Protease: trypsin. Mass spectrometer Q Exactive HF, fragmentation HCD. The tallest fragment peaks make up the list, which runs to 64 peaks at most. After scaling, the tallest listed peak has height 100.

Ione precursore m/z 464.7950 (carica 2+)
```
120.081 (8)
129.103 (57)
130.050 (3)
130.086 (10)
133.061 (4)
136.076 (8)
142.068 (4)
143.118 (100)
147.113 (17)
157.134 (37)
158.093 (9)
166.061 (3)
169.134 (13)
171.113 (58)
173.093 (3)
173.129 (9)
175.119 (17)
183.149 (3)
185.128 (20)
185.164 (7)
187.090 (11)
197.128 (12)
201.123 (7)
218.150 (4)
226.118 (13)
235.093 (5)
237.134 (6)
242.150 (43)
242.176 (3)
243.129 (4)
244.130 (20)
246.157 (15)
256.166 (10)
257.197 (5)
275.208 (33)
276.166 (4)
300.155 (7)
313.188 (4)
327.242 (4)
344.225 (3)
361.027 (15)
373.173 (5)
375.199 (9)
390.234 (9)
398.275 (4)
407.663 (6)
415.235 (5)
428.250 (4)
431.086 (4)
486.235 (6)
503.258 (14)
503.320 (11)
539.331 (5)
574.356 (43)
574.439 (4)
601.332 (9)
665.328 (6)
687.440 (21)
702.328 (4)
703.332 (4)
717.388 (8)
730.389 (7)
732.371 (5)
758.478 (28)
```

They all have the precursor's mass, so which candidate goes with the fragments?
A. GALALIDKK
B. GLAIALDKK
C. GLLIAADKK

B, which is GLAIALDKK. In terms of matched b and y ions, the counts are 8 for A, 10 for B and 5 for C.

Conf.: very strong, 99%
Peak identities:
- y1 +K, 147.11
- y2 +K, 275.21
- y3 +D, 390.23
- y4 +L, 503.32
- y5 +A, 574.36
- y6 +I, 687.44
- y6²⁺, 344.23
- y7 +A, 758.48
- b2 +GL, 171.11
- b3 +A, 242.15
- y1-H2O, 129.10
- y1-NH3, 130.09
- y2-H2O, 257.20
- a2, 143.12
- int. LA-CO, 157.13
- int. LA, 185.13
- int. DK, 244.13
- int. AIA, 256.17
- int. ALD, 300.16
- int. ALDK, 428.25